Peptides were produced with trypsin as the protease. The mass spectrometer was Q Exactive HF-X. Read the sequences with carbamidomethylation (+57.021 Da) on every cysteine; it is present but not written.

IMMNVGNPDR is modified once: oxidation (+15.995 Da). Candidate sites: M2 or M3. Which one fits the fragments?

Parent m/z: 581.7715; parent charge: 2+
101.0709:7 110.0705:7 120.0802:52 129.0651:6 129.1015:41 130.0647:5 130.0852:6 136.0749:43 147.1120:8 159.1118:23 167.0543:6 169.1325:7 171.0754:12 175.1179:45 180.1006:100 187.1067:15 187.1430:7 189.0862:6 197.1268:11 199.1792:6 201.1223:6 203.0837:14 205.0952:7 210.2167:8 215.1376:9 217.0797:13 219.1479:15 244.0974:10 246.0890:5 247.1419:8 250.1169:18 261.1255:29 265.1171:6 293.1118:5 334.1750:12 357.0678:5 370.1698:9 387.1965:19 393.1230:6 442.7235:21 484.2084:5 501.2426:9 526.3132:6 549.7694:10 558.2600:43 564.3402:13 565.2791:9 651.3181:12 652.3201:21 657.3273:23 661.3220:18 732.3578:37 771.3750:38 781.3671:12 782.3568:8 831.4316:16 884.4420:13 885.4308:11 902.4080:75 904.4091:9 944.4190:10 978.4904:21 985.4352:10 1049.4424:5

The modification lies on M2, hence IM[Oxidation]MNVGNPDR. The evidence from b2 at 261.1255 and y8 at 902.4080 fits M2 and not M3.

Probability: 99%
Peak annotations: 175.1179 -> y1; 197.1268 -> b2-CH4SO; 261.1255 -> b2; 370.1698 -> y3-NH3; 387.1965 -> y3; 393.1230 -> internal M[Oxidation]MN; 484.2084 -> y4-NH3; 501.2426 -> y4; 549.7694 -> prec-CH4SO 2+; 558.2600 -> y5; 657.3273 -> y6; 771.3750 -> y7; 902.4080 -> y8; 1049.4424 -> y9